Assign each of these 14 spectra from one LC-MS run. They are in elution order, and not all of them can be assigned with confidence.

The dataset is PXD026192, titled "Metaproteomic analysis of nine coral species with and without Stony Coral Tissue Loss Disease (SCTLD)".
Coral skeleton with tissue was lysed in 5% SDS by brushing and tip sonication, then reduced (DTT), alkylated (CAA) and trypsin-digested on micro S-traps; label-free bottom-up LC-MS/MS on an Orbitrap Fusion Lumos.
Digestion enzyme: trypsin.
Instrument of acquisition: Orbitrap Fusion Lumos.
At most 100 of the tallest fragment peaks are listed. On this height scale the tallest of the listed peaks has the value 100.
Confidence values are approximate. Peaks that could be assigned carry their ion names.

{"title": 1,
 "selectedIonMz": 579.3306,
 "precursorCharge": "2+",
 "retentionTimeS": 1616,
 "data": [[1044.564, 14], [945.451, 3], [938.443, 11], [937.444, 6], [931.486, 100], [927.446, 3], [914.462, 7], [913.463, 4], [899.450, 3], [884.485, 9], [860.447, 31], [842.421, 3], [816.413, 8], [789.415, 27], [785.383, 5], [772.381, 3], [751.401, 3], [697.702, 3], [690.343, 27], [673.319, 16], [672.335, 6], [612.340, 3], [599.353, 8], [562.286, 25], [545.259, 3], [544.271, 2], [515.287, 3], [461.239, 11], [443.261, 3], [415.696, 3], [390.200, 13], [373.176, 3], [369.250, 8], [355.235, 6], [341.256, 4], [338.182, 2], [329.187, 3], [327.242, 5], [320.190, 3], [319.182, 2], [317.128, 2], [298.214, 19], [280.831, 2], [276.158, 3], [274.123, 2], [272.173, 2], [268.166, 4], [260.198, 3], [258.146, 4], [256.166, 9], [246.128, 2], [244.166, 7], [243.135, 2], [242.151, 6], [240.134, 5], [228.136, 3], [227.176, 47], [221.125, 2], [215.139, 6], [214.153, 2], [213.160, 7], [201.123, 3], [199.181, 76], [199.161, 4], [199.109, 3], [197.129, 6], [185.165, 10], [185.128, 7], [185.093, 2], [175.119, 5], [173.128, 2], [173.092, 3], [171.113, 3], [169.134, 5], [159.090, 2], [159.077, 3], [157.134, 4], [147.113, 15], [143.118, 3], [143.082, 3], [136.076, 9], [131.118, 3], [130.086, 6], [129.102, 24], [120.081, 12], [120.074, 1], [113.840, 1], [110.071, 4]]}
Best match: unknown

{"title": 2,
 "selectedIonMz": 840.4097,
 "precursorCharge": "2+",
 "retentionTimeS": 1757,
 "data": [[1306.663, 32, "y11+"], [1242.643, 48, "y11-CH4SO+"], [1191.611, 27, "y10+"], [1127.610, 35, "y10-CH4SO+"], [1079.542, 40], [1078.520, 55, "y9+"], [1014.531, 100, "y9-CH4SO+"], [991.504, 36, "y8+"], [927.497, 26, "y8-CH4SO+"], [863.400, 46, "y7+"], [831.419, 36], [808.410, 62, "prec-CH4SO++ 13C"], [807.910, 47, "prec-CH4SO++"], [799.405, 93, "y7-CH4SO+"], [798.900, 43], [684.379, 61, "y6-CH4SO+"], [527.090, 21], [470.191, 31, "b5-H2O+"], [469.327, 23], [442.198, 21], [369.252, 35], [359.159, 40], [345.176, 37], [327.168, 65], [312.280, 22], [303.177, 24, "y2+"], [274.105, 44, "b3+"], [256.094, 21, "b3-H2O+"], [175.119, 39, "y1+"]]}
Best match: ESGVDLSKDNM[Oxidation]ALQR at M+1 (confidence 99%)
Molecular formula: C67H115N21O27S
Theoretical neutral mass: 1677.7992 Da
Residues the ladder does not order: E1-G3, D9-L13

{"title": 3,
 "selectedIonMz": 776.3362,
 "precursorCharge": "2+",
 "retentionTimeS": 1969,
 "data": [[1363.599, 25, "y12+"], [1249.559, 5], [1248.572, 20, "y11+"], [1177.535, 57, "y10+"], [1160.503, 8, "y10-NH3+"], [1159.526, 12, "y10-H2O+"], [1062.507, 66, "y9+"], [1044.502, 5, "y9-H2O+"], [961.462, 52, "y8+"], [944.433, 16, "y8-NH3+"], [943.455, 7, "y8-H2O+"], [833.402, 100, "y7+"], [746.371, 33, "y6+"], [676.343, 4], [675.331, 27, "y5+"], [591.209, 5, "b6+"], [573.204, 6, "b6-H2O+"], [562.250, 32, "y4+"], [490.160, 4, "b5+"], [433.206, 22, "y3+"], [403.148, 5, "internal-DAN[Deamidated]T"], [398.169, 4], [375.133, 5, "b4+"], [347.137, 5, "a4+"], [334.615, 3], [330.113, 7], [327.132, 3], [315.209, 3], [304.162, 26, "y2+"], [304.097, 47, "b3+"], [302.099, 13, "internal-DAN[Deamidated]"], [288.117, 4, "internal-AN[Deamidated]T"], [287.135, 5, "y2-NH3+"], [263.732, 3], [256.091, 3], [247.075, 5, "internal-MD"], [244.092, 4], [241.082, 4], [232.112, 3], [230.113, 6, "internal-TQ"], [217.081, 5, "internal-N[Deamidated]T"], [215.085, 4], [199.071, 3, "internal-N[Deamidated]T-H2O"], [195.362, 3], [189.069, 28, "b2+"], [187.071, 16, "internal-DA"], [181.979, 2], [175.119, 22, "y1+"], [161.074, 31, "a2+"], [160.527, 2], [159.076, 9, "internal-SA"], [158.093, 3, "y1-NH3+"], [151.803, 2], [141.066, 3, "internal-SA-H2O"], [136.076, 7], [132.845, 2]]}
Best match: GMDAN[Deamidated]TQSALEEER (confidence 99%)
Molecular formula: C60H98N18O28S
Theoretical neutral mass: 1550.6519 Da
Precursor mass error: +3.9 ppm
Residues the ladder does not order: G1-M2

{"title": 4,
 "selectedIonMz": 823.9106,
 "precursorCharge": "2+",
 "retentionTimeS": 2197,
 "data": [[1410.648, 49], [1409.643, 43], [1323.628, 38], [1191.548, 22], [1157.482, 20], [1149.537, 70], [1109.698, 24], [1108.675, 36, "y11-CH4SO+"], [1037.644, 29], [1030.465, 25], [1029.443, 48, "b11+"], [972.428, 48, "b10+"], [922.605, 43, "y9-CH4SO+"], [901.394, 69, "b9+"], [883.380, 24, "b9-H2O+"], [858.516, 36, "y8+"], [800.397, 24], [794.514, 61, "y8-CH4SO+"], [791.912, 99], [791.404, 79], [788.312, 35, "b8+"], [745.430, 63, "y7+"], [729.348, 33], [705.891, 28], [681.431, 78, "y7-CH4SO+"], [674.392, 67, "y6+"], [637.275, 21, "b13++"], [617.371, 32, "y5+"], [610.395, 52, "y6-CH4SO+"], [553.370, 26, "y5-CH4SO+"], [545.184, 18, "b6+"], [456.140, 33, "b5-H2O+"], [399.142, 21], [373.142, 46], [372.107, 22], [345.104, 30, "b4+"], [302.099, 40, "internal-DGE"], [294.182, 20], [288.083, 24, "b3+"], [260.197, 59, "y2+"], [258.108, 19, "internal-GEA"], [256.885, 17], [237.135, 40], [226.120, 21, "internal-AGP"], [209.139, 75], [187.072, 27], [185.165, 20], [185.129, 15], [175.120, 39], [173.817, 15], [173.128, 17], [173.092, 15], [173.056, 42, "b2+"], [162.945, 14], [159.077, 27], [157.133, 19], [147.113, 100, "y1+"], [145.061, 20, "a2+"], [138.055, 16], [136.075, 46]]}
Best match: GDDGEADKLAGPM[Oxidation]LIK at M+1 (confidence 99%)
Molecular formula: C69H116N18O26S
Theoretical neutral mass: 1644.8029 Da
Residues the ladder does not order: G1-D2, E5-A6, D7-K8, P12-M13

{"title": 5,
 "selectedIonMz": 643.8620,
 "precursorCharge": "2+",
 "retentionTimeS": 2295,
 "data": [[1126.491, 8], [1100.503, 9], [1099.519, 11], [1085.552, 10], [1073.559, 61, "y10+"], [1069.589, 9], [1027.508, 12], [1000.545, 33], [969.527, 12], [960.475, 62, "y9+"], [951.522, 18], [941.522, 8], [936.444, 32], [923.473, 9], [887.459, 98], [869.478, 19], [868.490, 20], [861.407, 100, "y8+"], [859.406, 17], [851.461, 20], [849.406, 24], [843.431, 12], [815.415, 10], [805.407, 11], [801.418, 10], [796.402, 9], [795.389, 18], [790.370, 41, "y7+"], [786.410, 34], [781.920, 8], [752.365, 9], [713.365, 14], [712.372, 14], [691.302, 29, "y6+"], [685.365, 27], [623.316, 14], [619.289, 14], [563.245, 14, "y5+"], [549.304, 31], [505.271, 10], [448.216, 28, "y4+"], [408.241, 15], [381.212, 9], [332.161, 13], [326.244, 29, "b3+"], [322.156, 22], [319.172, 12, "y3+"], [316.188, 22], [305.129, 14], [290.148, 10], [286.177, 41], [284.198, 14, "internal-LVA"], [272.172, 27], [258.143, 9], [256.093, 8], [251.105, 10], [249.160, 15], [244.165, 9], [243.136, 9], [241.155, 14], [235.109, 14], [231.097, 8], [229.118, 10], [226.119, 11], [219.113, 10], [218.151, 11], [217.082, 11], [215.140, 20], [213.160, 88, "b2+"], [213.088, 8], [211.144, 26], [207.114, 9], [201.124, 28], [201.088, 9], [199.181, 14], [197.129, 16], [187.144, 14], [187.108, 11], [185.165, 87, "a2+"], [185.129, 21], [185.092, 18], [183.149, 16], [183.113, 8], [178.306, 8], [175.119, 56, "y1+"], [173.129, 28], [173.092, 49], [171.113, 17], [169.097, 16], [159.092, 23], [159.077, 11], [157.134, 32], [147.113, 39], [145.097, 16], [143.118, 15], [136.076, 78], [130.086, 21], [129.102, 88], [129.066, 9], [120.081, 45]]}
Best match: IVLVAVQDEGSR at M+1 (confidence 99%)
Molecular formula: C55H96N16O19
Theoretical neutral mass: 1284.7038 Da
Residues the ladder does not order: I1-V2, G10-S11

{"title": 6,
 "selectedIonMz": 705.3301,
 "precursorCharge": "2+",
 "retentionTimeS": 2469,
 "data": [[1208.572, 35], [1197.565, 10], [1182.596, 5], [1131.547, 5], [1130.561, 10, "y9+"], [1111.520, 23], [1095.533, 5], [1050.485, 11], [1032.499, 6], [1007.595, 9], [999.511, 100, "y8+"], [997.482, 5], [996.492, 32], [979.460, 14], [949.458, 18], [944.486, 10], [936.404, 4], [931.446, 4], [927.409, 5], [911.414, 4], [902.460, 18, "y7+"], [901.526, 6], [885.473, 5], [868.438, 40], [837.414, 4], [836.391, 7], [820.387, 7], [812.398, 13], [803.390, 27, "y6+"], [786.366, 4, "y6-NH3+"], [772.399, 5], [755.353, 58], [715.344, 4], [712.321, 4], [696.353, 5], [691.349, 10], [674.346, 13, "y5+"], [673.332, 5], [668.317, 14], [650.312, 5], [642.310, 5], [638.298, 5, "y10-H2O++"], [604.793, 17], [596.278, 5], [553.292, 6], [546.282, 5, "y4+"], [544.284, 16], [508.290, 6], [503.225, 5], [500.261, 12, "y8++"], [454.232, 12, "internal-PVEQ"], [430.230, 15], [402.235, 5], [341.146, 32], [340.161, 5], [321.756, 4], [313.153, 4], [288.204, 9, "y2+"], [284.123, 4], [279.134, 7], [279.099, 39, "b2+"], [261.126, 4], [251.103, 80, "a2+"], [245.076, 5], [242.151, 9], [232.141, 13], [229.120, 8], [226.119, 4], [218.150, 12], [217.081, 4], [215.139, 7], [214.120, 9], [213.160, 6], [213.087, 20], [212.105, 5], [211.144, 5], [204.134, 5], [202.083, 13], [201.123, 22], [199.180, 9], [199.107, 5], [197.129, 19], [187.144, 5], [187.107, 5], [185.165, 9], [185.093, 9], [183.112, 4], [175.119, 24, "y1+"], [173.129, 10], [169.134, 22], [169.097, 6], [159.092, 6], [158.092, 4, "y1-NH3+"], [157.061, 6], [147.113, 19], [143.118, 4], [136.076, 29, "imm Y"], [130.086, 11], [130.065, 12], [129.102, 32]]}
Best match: DYMPVEQEELR at M+1 (confidence 99%)
Molecular formula: C60H93N15O22S
Theoretical neutral mass: 1407.6340 Da
Residues the ladder does not order: D1-Y2

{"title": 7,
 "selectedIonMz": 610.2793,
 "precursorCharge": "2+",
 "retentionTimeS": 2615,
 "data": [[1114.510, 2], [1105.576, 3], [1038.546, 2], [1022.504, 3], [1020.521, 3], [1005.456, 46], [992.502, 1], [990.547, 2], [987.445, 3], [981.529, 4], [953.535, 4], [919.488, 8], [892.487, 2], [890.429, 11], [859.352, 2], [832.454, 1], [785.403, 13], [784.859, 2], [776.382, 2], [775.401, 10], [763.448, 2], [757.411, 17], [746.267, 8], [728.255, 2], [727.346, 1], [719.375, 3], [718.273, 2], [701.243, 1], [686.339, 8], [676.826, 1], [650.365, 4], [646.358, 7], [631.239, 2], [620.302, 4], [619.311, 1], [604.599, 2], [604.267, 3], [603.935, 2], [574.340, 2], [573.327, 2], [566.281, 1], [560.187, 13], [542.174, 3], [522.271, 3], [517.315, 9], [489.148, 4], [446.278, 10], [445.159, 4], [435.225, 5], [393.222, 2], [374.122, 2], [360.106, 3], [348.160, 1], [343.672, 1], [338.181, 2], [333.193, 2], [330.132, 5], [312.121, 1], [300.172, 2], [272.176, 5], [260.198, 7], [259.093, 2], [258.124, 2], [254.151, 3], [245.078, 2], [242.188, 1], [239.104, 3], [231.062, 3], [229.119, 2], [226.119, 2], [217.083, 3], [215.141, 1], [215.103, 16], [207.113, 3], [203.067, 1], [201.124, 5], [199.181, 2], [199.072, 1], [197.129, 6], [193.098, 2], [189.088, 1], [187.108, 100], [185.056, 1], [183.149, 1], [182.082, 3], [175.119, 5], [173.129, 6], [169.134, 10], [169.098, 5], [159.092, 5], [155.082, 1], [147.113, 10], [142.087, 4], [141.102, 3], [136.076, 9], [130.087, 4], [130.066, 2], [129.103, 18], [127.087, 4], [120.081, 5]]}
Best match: unidentified

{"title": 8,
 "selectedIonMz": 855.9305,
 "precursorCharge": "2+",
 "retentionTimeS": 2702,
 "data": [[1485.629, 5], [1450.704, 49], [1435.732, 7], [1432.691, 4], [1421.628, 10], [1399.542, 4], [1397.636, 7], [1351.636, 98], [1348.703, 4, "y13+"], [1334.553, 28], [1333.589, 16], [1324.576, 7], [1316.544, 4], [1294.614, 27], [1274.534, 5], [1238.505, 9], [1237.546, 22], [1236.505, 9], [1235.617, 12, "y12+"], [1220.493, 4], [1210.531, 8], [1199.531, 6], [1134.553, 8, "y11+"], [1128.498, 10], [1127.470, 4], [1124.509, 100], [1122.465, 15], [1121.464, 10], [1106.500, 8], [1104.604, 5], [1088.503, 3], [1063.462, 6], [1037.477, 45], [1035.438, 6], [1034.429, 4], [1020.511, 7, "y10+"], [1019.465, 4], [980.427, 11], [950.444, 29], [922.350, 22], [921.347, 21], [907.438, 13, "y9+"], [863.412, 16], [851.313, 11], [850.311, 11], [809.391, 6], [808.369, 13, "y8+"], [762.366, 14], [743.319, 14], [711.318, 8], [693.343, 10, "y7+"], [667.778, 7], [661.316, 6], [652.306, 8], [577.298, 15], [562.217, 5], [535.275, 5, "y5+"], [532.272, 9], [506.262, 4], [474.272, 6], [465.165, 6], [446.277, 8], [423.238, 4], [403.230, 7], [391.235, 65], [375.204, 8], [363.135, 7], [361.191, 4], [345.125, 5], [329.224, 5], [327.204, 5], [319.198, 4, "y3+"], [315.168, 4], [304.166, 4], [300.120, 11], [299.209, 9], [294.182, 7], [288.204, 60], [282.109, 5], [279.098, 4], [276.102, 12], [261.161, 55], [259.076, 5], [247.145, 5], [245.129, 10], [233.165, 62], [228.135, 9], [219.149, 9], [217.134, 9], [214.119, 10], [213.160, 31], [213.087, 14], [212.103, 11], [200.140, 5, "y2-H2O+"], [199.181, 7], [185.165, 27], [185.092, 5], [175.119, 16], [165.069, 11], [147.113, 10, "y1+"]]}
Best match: MQTLTNLVDSATDTAK at M+2 (confidence 90%)
Molecular formula: C70H121N19O28S
Theoretical neutral mass: 1707.8349 Da
Residues the ladder does not order: M1-T3, S10-A11, T12-D13, T14-A15

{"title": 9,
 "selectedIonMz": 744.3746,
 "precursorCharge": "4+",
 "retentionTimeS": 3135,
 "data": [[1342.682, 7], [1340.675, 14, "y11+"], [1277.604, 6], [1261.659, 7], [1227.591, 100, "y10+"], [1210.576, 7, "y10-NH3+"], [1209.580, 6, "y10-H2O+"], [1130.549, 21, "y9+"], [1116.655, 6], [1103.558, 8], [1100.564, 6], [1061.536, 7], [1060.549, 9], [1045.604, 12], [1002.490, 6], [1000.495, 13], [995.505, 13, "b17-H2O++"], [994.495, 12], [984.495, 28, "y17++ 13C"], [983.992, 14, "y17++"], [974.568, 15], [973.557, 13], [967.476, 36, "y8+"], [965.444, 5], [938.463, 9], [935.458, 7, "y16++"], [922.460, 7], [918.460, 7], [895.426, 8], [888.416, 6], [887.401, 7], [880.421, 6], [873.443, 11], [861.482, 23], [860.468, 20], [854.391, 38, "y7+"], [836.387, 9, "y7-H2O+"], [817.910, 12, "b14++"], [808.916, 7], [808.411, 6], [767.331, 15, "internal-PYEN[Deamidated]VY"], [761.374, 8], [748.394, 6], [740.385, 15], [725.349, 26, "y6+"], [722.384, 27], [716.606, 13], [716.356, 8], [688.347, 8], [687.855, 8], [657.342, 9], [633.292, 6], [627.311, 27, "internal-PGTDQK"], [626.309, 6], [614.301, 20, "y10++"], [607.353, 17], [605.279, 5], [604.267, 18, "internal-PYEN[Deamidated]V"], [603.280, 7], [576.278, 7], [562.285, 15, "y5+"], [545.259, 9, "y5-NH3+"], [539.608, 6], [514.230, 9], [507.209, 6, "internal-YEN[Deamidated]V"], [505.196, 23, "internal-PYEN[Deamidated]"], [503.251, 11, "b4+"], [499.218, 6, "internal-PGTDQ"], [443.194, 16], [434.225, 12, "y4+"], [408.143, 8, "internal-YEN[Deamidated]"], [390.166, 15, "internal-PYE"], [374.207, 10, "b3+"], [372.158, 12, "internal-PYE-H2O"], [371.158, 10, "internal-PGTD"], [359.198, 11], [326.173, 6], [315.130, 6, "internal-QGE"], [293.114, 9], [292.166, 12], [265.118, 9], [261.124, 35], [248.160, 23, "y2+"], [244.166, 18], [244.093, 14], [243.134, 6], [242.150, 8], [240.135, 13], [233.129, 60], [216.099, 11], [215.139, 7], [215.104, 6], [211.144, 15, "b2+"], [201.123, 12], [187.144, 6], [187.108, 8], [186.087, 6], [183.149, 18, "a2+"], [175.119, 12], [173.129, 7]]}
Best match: IPYEN[Deamidated]VYKPGTDQKLPYIEYQGETK (confidence 75%) or IPYENVYKPGTDQKLPYIEYQGETK at M+1 (confidence 5%)

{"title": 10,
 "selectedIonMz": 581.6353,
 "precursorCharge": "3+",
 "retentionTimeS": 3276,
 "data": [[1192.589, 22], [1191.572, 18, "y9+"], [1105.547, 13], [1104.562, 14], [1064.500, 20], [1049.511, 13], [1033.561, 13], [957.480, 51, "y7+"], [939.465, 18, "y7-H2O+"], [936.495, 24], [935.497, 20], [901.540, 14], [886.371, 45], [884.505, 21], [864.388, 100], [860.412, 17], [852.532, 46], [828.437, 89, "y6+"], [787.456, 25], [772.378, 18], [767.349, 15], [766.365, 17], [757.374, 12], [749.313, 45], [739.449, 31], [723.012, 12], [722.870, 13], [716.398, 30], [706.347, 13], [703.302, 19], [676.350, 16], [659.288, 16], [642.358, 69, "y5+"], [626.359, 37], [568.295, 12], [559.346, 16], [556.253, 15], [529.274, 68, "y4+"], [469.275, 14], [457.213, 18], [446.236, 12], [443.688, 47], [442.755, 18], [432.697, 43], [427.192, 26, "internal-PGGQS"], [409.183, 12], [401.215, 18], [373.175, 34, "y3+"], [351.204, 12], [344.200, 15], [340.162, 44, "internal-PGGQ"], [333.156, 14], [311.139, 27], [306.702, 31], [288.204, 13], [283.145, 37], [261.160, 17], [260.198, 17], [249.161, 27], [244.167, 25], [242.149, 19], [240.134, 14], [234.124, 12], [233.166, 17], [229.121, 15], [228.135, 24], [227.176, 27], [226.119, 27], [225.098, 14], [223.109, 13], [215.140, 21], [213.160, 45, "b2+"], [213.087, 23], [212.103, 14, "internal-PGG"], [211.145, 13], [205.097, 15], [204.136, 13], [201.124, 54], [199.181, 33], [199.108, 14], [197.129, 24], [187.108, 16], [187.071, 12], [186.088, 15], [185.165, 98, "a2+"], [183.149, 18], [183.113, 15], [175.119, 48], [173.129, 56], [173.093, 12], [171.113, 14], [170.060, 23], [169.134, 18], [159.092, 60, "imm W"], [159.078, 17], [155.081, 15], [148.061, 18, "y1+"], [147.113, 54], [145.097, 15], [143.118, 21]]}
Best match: VLPGGQSFEWLRPQE (confidence 99%)
Molecular formula: C80H119N21O23
Theoretical neutral mass: 1741.8788 Da
Precursor mass error: +3.0 ppm
Residues the ladder does not order: V1-L2, P3-Q6, S7-F8, P13-Q14

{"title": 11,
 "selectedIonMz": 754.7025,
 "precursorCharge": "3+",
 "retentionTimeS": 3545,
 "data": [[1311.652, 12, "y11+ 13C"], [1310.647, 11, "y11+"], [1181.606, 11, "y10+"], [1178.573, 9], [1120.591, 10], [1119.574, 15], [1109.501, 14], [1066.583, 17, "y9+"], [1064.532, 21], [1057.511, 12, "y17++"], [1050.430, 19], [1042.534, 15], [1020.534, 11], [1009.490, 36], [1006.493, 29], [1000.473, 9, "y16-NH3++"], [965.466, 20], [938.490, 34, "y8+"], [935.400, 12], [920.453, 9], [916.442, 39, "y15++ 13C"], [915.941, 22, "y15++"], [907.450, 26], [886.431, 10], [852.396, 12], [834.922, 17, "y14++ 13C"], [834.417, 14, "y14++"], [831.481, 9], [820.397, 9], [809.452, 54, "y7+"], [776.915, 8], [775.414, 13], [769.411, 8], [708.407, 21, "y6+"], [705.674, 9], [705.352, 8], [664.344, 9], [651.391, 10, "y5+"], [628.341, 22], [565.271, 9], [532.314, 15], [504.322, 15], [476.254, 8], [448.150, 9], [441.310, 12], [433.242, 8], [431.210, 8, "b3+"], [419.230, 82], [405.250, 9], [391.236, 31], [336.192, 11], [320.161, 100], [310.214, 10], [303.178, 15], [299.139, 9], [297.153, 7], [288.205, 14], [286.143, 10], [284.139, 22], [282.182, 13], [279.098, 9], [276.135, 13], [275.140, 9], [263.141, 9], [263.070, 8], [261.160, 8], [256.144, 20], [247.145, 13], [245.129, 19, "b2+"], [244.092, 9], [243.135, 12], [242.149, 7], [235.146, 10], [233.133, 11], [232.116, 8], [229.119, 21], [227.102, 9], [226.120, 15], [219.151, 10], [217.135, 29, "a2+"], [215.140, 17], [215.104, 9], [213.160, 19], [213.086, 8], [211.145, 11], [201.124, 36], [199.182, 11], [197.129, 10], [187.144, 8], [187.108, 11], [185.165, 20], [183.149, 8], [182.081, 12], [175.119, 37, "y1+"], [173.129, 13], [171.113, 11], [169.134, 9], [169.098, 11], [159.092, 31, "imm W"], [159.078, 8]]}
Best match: FPWYDLEEDKETGTVLYR at M+1 (confidence 99%)
Molecular formula: C105H149N23O33
Theoretical neutral mass: 2260.0688 Da
Residues the ladder does not order: D5-E7, T14-Y17

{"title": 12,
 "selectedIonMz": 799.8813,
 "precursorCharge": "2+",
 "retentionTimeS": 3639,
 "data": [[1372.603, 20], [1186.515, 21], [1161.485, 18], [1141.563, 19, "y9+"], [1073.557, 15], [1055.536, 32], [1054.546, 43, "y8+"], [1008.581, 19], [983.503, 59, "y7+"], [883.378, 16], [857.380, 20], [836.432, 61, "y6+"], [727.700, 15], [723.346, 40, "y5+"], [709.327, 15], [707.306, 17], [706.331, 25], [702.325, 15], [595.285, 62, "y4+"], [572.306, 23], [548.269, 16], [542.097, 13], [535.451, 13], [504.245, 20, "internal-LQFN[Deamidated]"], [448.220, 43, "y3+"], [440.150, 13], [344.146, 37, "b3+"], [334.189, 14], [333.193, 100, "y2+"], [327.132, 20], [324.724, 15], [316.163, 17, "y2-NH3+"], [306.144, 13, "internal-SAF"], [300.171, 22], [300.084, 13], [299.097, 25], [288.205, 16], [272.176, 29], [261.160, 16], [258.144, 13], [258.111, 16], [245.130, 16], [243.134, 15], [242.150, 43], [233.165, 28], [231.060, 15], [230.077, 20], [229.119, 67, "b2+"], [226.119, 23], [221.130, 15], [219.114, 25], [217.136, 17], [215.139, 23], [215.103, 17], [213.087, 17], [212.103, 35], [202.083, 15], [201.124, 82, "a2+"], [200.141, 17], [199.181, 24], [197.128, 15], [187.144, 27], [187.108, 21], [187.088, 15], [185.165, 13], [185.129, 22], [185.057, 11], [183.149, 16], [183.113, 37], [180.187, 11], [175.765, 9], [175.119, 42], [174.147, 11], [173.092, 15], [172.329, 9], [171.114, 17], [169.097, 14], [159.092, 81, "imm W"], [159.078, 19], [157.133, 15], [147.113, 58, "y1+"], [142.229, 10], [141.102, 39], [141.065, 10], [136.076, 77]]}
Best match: LN[Deamidated]DNSAFLQFN[Deamidated]WK (confidence 98%)
Molecular formula: C74H103N17O23
Theoretical neutral mass: 1597.7413 Da
Precursor mass error: +4.2 ppm
Residues the ladder does not order: L1-N2

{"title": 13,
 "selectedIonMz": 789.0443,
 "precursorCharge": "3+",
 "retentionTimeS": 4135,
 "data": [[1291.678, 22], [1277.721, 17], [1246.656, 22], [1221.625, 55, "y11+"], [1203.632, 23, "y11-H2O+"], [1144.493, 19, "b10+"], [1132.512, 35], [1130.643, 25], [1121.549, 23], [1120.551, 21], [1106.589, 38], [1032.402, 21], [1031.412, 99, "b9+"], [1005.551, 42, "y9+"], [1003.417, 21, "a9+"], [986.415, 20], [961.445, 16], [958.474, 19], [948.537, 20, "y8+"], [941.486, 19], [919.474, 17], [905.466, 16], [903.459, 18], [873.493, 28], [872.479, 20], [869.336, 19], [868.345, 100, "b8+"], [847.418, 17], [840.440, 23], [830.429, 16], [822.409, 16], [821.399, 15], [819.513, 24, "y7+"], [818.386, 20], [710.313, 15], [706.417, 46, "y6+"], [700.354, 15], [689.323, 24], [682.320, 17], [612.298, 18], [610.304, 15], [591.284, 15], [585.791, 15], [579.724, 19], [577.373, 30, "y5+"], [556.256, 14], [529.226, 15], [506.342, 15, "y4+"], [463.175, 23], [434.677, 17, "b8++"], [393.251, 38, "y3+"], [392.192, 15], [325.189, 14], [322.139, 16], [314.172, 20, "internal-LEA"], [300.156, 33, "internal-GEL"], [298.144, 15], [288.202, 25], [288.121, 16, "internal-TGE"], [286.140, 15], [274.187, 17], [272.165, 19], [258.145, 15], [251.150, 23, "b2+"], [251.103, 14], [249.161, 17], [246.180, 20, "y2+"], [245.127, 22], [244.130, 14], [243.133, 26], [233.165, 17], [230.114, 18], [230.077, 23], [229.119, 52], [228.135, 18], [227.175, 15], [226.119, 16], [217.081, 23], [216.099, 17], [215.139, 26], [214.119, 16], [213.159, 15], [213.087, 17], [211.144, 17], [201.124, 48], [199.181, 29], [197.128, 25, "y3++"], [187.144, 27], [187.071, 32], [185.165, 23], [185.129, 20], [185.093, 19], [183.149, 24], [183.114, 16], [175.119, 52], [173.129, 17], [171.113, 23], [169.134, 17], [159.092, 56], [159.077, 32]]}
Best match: LHDTN[Deamidated]GDNYLDTGELEALFVK (confidence 65%) or LHDTNGDN[Deamidated]YLDTGELEALFVK (confidence 30%)

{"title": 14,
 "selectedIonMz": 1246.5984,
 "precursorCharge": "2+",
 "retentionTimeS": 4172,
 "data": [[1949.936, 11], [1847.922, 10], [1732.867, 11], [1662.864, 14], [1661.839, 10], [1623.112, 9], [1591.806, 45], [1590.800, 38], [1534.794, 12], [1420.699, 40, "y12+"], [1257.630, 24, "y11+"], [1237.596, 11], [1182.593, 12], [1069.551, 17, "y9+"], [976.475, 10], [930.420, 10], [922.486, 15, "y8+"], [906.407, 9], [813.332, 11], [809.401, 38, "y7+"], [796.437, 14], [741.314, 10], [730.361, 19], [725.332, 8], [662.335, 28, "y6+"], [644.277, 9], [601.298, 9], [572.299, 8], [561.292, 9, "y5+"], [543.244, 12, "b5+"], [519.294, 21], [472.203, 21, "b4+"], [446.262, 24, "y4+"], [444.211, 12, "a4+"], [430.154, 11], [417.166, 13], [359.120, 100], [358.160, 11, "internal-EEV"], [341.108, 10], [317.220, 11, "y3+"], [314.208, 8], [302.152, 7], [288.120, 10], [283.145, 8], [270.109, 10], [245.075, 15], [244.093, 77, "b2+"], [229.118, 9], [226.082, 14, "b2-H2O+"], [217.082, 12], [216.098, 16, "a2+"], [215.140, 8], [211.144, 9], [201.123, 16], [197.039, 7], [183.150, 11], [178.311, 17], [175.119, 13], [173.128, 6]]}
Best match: NEEVAADVAGNYSTFLFTDEAVK at M+2 (confidence 95%)
Molecular formula: C110H164N26O40
Theoretical neutral mass: 2489.1598 Da
Residues the ladder does not order: N1-E2, E3-V4, A6-N11, S13-T14, A21-K23